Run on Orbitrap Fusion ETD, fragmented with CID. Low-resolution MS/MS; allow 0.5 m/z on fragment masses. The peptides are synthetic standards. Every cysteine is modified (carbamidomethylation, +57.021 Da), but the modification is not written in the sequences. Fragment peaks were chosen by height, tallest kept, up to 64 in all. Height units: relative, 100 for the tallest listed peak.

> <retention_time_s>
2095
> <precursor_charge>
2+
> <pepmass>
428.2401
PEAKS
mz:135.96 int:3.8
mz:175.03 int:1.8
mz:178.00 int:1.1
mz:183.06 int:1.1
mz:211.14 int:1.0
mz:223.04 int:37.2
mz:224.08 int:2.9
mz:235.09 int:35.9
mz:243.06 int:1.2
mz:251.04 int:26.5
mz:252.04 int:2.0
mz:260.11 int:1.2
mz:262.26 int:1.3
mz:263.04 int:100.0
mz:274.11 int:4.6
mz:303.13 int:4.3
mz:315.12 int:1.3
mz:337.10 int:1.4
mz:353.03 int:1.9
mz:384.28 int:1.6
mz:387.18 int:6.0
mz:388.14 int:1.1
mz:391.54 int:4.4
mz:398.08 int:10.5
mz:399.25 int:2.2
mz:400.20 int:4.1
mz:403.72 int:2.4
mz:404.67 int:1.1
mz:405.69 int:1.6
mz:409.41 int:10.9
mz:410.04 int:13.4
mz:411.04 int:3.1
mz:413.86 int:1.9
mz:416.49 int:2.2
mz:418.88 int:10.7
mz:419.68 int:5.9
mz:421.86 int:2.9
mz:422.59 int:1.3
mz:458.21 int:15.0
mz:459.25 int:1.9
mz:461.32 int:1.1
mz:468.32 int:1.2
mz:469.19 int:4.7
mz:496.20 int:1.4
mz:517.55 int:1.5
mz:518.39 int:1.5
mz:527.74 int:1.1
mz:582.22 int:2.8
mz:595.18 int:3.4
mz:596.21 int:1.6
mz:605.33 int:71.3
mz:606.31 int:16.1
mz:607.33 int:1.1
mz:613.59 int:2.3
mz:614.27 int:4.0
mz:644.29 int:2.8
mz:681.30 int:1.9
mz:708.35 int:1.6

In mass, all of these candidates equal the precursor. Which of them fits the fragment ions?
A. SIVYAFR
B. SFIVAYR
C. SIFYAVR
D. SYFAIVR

Best fit: D
Ion matches (b and y): 3 for A, 6 for B, 5 for C and 12 for D.

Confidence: 0.99
Peak annotations: y2 +VR 274.11, y3 +I 387.18, y4 +A 458.21, y5 +F 605.33, y5++ 303.13, b2 +SY 251.04, b3 +F 398.08, b4 +A 469.19, b5 +I 582.22, a2 223.04, parent-H2O++ 418.88, immonium Y 135.96, y3 isotope 388.14, b3 isotope 399.25, y4 isotope 459.25, y5 isotope 606.31